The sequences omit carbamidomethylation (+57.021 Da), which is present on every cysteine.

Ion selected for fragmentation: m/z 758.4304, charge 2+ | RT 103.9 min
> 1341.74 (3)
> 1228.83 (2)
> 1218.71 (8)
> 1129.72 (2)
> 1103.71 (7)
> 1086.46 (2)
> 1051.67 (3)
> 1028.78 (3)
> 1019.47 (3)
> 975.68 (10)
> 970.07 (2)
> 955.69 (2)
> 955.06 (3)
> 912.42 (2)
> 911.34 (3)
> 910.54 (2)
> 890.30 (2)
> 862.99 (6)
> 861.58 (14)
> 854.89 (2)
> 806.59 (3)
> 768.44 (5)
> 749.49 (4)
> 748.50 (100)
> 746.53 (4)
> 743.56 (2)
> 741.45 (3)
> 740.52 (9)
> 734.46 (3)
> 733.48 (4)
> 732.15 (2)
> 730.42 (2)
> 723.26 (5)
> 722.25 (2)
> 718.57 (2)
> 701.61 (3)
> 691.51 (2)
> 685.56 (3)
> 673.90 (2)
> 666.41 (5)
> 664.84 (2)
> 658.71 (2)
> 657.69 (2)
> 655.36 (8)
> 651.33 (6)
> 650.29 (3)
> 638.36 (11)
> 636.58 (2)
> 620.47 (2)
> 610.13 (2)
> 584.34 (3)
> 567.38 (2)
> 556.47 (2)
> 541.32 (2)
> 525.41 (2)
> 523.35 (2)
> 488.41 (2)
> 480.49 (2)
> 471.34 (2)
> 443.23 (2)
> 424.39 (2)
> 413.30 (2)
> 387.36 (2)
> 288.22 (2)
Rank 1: LAIDQNIPYTVLR (0.50) / IAIDQNIPYTVLR (0.50)
Measured neutral mass: 1514.846 Da
Fragment annotation, assuming the first: {"288.22": "y2", "387.36": "y3", "413.30": "b4", "471.34": "y4-NH3", "488.41": "y4", "523.35": "b5-H2O", "638.36": "b6-NH3", "651.33": "y5", "655.36": "b6", "666.41": "y11^2+", "740.52": "a7", "748.50": "y6", "768.44": "b7", "861.58": "y7", "975.68": "y8", "1103.71": "y9", "1129.72": "b10", "1218.71": "y10", "1341.74": "b12"}

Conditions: Sampled organism(s): Staphylococcus aureus subsp. aureus str. Newman. The proteins had been digested by trypsin. Fragmented using CID. Expect fragment mass errors of up to 0.5 m/z.